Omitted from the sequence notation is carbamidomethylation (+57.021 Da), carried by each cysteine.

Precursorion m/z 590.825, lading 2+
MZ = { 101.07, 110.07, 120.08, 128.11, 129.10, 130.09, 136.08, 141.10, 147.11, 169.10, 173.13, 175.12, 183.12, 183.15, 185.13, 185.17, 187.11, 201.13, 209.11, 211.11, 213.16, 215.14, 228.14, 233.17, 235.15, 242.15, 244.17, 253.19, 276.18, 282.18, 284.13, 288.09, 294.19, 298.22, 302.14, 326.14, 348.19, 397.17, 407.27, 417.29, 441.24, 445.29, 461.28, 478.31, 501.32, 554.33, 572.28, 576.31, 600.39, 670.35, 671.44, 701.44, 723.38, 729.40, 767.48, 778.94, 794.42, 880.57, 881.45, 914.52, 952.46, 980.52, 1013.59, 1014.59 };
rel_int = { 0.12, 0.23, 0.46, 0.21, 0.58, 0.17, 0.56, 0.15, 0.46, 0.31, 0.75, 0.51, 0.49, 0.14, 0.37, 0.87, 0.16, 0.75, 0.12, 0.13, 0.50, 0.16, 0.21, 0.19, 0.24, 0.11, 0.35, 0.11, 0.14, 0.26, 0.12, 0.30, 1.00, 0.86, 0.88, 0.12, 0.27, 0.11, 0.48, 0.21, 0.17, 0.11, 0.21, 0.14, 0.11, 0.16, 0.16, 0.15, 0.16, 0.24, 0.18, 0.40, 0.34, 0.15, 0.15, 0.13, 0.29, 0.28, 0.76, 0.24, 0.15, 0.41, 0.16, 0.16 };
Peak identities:
147.11 y1
348.19 y3
461.28 y4
576.31 y5
723.38 y6
794.42 y7
881.45 y8
980.52 y9
201.13 b2
129.10 y1-H2O
130.09 y1-NH3
183.12 b2-H2O
282.18 b3-H2O
173.13 a2
120.08 Imm-F
Likeliest peptide: VTVSAFDINSK
Estimated probability: 99%
Chemical formula: C52H85N13O18
Matched intensity: 32%
Taxon: Brochothrix thermosphacta
Neutral mass: 1179.635 Da
Residues whose order the peaks leave open: V1-T2, N9-S10

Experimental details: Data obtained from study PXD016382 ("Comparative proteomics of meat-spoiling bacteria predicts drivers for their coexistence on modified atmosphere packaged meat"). Recorded for this sample: material: bacterial cells; medium: meat simulation medium; time: exponential growth phase. Protein cleavage by trypsin. MS instrument: Q Exactive HF-X | fragmentation: HCD.